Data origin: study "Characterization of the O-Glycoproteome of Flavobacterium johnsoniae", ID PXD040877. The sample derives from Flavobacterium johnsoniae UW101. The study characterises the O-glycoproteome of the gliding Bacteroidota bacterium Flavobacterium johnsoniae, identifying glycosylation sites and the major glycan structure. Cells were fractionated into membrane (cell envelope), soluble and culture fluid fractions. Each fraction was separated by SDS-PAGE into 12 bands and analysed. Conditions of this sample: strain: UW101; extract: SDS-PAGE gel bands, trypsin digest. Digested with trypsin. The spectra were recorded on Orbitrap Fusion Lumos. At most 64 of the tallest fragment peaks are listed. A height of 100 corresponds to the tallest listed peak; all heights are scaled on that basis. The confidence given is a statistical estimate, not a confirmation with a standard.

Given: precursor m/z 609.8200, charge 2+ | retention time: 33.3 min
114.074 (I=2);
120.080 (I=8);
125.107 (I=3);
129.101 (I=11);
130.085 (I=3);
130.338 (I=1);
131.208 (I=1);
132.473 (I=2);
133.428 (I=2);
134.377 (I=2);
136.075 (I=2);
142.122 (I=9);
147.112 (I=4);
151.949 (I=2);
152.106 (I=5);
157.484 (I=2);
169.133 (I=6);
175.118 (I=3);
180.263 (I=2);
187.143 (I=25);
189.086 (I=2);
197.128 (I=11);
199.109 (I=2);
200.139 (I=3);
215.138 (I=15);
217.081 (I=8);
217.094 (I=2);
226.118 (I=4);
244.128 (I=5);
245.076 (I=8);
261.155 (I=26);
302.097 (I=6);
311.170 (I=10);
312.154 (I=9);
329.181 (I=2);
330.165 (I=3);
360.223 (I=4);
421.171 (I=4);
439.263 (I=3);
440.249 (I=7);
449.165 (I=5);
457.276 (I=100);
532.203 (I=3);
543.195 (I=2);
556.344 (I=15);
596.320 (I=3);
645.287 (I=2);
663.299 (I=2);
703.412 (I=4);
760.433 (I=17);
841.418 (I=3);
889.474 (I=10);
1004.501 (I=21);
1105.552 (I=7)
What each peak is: 147.112 y(1), 261.155 y(2), 360.223 y(3), 457.276 y(4), 556.344 y(5), 703.412 y(6), 760.433 y(7), 889.474 y(8), 1004.501 y(9), 1105.552 y(10), 215.138 b(2), 330.165 b(3), 663.299 b(6), 129.101 y(1)-H2O, 130.085 y(1)-NH3, 244.128 y(2)-NH3, 439.263 y(4)-H2O, 440.249 y(4)-NH3, 197.128 b(2)-H2O, 312.154 b(3)-H2O, 645.287 b(6)-H2O, 187.143 a(2), 189.086 int. TD-CO, 217.081 int. TD, 245.076 int. DE, 302.097 int. DEG, 311.170 int. PVN, 449.165 int. DEGF, 120.080 imm. F
Proposed peptide: LTDEGFVPVNK
Confidence: very high, 99%
Modified residues: none
Molecular formula: C55H87N13O18
Calculated monoisotopic mass: 1217.6292 Da
Precursor mass error: -3.1 ppm
Explained intensity: 83%
Backbone bonds with an ion: 10 of 10
From protein: Outer membrane efflux protein (Fjoh_4293, A5FBX4)
Residues: 213-223
Taxon: Flavobacterium johnsoniae